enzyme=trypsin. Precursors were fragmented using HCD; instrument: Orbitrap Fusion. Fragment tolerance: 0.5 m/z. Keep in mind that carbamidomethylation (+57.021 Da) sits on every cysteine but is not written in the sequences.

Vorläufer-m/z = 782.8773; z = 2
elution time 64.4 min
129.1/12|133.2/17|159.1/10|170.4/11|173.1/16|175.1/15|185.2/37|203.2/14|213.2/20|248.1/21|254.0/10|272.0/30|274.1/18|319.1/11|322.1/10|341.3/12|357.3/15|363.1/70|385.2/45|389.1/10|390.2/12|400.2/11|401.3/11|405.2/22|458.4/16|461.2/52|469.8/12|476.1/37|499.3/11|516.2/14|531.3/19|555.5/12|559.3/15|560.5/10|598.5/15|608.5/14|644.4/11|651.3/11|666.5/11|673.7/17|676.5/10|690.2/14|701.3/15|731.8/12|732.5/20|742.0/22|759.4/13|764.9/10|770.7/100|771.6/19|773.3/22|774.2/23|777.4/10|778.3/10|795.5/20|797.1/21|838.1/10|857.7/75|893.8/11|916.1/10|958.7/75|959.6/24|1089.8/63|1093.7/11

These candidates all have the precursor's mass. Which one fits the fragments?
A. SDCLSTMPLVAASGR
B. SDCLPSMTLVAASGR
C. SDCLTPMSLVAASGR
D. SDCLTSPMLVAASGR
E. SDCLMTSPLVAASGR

Answer: E, SDCLMTSPLVAASGR. Series b and y, matched ions: 12 for A, 11 for B, 10 for C, 10 for D and 14 for E.

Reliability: near certain
Matched peaks: 390.2 y4, 461.2 y5, 673.7 y7, 770.7 y8, 857.7 y9, 958.7 y10, 1089.8 y11, 203.2 b2, 363.1 b3, 476.1 b4, 795.5 b7, 185.2 b2-H2O, 458.4 b4-H2O, 777.4 b7-H2O, 175.1 y1 or a2, 774.2 precursor-H2O^2, 771.6 y8 iso1, 959.6 y10 iso1